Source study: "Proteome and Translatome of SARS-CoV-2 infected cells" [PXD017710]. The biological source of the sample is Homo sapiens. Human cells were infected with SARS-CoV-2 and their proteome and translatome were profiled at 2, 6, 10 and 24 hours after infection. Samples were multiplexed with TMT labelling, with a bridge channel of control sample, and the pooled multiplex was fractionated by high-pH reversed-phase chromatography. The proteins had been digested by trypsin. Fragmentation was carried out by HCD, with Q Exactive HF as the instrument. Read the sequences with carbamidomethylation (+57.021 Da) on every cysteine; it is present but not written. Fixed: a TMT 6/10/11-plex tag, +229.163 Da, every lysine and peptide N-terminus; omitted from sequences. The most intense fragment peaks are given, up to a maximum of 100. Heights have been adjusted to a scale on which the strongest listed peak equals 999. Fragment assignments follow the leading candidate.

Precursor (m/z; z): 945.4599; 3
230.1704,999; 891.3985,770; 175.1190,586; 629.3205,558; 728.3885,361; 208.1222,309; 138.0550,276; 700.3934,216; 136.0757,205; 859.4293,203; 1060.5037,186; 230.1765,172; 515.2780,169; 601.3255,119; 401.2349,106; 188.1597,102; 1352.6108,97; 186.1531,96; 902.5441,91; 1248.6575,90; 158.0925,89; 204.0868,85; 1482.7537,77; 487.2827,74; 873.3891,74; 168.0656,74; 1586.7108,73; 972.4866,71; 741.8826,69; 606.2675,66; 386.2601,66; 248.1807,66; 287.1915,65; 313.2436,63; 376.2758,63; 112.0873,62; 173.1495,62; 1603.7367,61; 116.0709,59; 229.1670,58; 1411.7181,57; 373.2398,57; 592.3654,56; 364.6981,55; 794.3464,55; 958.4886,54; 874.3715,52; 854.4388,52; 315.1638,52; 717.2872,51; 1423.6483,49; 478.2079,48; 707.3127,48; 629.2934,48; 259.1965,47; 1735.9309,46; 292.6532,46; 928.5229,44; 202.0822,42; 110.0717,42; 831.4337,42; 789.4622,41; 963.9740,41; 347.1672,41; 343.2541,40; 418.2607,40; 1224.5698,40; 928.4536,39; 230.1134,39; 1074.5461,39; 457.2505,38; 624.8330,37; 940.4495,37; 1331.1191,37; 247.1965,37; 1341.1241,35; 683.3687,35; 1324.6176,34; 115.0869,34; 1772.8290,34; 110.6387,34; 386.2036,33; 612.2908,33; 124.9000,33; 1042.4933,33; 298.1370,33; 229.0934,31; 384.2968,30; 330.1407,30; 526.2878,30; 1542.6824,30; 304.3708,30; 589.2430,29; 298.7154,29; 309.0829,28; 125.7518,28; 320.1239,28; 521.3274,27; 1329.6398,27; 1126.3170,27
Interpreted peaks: 175.12 is y1+, 347.17 is y3+, 478.21 is y4+, 606.27 is y6+, 707.31 is y7+, 794.35 is y8+, 891.40 is y9+, 1248.66 is y10+, 624.83 is y10++, 1411.72 is y11+, 1482.75 is y12+, 741.88 is y12++, 287.19 is b1+, 401.23 is b2+, 515.28 is b3+, 629.32 is b4+, 728.39 is b5+, 859.43 is b6+, 1060.50 is b8+, 1352.61 is b10+, 1423.65 is b11+, 1586.71 is b12+, 972.49 is b13++, 158.09 is y1-NH3+, 330.14 is y3-NH3+, 589.24 is y6-NH3+, 873.39 is y9-H2O+, 874.37 is y9-NH3+, 612.29 is b4-NH3+, 928.45 is b7-H2O+, 1042.49 is b8-H2O+, 963.97 is b13-NH3++, 259.20 is a1+, 373.24 is a2+, 487.28 is a3+, 601.33 is a4+, 700.39 is a5+, 831.43 is a6+, 1324.62 is a10+, 202.08 is internal-SN, 229.09 is internal-NN, 230.11 is internal-TGA, 521.33 is internal-YK, 592.37 is internal-AYK, 112.09 is Imm-R-NH3, 136.08 is Imm-Y, 230.17 is whole tag
Leading candidate: GNNNVMSNYEAYKPSTGAMGDR - secure
Modifications: only the fixed ones; Matched intensity: 67%; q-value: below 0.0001; Protein match: ATP-dependent RNA helicase DDX42 (DDX42, Q86XP3); Taxon: Homo sapiens; Measured neutral mass: 2833.358 Da; Stretches of unproven order: S7-N8, Y9-E10, G17-A18, G20-D21